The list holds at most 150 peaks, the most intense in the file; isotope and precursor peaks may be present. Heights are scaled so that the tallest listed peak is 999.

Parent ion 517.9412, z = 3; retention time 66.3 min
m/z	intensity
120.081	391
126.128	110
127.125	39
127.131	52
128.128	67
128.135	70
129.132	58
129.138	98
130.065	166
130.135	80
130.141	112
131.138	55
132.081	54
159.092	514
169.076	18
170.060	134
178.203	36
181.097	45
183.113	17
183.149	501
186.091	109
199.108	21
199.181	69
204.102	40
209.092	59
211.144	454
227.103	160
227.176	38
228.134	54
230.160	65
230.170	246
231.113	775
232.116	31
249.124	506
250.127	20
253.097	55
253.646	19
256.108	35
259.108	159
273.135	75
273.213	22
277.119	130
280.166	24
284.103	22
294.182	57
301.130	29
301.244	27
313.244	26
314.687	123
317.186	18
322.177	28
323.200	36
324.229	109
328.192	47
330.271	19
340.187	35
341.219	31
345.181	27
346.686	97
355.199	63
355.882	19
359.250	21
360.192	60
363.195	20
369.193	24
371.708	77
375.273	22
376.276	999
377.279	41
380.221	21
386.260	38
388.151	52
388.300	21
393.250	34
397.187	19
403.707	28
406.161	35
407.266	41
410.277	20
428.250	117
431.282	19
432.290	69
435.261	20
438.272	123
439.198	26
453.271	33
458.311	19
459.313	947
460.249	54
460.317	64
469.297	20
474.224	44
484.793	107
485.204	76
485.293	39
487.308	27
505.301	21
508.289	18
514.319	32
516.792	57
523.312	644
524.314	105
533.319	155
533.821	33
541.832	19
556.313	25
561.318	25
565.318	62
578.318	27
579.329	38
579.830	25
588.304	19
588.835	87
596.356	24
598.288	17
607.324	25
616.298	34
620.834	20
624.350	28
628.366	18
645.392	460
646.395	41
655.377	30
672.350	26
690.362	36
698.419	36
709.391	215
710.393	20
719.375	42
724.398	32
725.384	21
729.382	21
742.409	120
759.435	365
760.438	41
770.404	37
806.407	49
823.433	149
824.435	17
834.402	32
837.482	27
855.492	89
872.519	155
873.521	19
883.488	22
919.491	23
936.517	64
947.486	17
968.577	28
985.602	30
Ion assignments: 120.081 is F immonium, 126.128 is tag reporter, 127.125 is tag reporter, 127.131 is tag reporter, 128.128 is tag reporter, 128.135 is tag reporter, 129.132 is tag reporter, 129.138 is tag reporter, 130.135 is tag reporter, 130.141 is tag reporter, 131.138 is tag reporter, 159.092 is W immonium, 230.170 is cleaved tag, 249.124 is a2, 250.127 is a2 iso1, 253.646 is y2-NH3++, 259.108 is b2-H2O, 277.119 is b2, 322.177 is int. EPL-H2O, 323.200 is y3-CH4SO++, 324.229 is int. PLL, 340.187 is int. EPL, 341.219 is int. LLN, 346.686 is y3-NH3++, 355.199 is y3++, 359.250 is y1-NH3, 376.276 is y1, 377.279 is y1 iso1, 388.151 is b3-H2O, 403.707 is y4-NH3++, 406.161 is b3, 438.272 is int. PLLN, 453.271 is int. EPLL, 459.313 is y2-CH4SO, 460.249 is y5-NH3++, 460.317 is y2-CH4SO iso1, 485.204 is b4-H2O, 505.301 is y2-H2O, 523.312 is y2, 524.314 is y2 iso1, 565.318 is y7-NH3++, 588.304 is a5, 598.288 is b5-H2O, 616.298 is b5, 624.350 is int. PLLNW, 645.392 is y3-CH4SO, 646.395 is y3-CH4SO iso1, 709.391 is y3, 710.393 is y3 iso1, 729.382 is b6, 759.435 is y4-CH4SO, 760.438 is y4-CH4SO iso1, 806.407 is y4-NH3, 823.433 is y4, 824.435 is y4 iso1, 872.519 is y5-CH4SO, 873.521 is y5-CH4SO iso1, 919.491 is y5-NH3, 936.517 is y5, 985.602 is y6-CH4SO
Possible identities:
  EFEPLLNWM(ox)K(tmt) | very strong
Formula: C70[13C]4H111N14[15N]O19S; Matched intensity: 59%; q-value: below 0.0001; Protein: Endoplasmin (Hsp90b1, P08113); Location: 614-623; Species: Mus musculus; Measured neutral mass: 1550.802 Da; Residues whose order the peaks leave open: E1-F2, P4-L5

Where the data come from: This one is from Mus musculus. Sample details: run type: fraction series; material: liver; genotype: Hlcs floxed; time: 24 h fasted; tmt mix: eGFP-injected control and iCre-injected Hlcs liver knockout; fraction: 3. The protein sample was treated with trypsin for digestion. The mass spectrometer used was Orbitrap Fusion Lumos, with HCD as the fragmentation method.